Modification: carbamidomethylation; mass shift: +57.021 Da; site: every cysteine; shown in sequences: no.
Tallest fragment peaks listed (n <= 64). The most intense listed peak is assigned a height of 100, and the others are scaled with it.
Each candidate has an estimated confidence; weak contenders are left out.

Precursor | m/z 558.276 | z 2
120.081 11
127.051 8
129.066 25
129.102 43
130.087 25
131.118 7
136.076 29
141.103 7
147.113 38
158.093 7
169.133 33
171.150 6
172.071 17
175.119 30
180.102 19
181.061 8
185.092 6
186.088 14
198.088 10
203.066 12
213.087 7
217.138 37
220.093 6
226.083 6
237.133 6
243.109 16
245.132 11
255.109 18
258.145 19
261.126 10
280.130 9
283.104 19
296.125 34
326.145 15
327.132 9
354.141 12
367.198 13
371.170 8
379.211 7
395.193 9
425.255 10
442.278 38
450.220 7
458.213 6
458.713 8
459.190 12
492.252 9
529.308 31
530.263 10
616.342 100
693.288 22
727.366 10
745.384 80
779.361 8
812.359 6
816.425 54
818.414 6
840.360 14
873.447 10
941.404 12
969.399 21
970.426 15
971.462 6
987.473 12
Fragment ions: 175.12 = y1 +R, 442.28 = y4 +PGI, 529.31 = y5 +S, 616.34 = y6 +S, 745.38 = y7 +E, 816.43 = y8 +A, 129.07 = b2 +GA, 186.09 = b3 +G, 371.17 = b5 +NA, 425.26 = y4-NH3, 283.10 = b4-NH3, 354.14 = b5-NH3, 158.09 = a3, 243.11 = int. AGN
Peptide call: GAGNAESSPGIR
Confidence: 99%
Mods: none; Elemental formula: C44H74N16O18; Explained intensity: 39%; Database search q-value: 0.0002; Observed mass: 1114.537 Da; Stretches of unproven order: G1-A2, P9-I11

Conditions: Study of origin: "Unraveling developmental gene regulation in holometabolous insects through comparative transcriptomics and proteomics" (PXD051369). Organism(s): Bombyx mori. Cryo-milled whole animals lysed in LDS/DTT, short NuPAGE gel run, in-gel trypsin digestion, C18 StageTips; 50 cm C18 nanoLC, Orbitrap Exploris 480, positive mode, top-20 DDA; MaxQuant LFQ. The sample: material: whole animal; time: egg, freshly laid (white); stage: egg. For digestion, trypsin was used. Fragment spectra were generated by HCD and measured on Orbitrap Exploris 480.